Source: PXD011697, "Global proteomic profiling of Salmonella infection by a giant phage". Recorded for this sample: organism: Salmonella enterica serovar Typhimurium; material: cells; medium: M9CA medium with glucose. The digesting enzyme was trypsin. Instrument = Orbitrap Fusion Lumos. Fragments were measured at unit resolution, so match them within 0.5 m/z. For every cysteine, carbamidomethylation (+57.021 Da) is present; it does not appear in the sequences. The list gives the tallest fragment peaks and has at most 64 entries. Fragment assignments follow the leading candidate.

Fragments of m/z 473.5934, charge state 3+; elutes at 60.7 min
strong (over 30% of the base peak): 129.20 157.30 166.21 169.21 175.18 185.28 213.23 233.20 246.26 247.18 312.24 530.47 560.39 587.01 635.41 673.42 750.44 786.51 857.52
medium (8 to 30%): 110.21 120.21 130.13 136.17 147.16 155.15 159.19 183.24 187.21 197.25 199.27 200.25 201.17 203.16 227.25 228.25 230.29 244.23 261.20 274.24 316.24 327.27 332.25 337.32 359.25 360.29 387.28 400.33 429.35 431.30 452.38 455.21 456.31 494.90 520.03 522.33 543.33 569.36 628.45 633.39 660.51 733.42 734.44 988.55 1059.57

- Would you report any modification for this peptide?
  Yes. Modification list: oxidation on M2.

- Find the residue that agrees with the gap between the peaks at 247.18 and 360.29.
  gap=113.11; residue=leucine or isoleucine (L/I); residue mass=113.08

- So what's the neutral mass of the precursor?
  (m/z − 1.00728) × 3 = 1417.758 Da.

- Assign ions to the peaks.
  129.20	y1-H2O+
147.16	y1+
244.23	y2+
247.18	b2+
332.25	a3+
337.32	y5++
360.29	b3+
400.33	y3+
429.35	y7++
431.30	b4+
494.90	y8++
530.47	y9++
543.33	y4-NH3+
560.39	y4+
587.01	y10++
633.39	b6+
660.51	y11++
673.42	y5+
786.51	y6+
857.52	y7+
988.55	y8+
1059.57	y9+

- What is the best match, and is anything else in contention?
  VM[+15.9949]IAMALLCRPK [very high]

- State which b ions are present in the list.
  b2, b3, b4 and b6.